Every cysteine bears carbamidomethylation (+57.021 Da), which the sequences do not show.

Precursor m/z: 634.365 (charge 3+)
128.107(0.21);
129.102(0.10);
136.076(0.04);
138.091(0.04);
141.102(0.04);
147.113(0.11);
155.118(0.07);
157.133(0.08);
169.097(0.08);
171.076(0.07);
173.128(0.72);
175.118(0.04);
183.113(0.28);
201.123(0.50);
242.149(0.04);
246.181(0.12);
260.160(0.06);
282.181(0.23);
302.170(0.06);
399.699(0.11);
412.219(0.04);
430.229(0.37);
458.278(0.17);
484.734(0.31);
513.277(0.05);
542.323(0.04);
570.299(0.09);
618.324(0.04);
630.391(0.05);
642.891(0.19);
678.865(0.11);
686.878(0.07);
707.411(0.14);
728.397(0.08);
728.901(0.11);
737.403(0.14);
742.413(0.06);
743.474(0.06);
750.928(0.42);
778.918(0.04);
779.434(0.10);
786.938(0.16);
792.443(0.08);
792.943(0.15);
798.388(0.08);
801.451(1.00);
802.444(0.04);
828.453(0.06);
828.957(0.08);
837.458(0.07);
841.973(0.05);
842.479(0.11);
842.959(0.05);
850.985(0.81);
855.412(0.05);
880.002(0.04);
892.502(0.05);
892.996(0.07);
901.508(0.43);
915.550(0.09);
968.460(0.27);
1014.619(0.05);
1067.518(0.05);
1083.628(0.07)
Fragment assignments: y(1)-H2O at 129.102, y(1) at 147.113, a(2) at 173.128, b(2)-H2O at 183.113, b(2) at 201.123, y(2) at 246.181, b(3)-H2O at 282.181, int. TVT at 302.170, y(5) at 630.391, y(12)++ at 642.891, y(13)++ at 707.411, y(14)-NH3++ at 742.413, y(6) at 743.474, y(14)++ at 750.928, y(15)-H2O++ at 792.443, y(15)-NH3++ at 792.943, y(15)++ at 801.451, b(16)++ at 828.453, b(16)++ M+1 at 828.957, y(16)-H2O++ at 841.973, y(16)-NH3++ at 842.479, y(16)++ at 850.985, y(17)-H2O++ at 892.502, y(17)-NH3++ at 892.996, y(17)++ at 901.508
Ranking:
#1 VTVTSEGGRGTLIIRDVK (very high)
Chemical formula: C81H145N25O27
Calculated mass: 1900.0742 Da
Matched intensity: 62%
Cleavages seen: 10 of 17

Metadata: Organism(s): Homo sapiens. Experimental condition: clinical group: histologically normal; time: adult; material: gallbladder; extract: basic reversed-phase peptide fractionation; method: basic reversed-phase fractionation, LTQ Orbitrap Elite; fraction: 07. Digestion protease: trypsin. Fragmentation: HCD.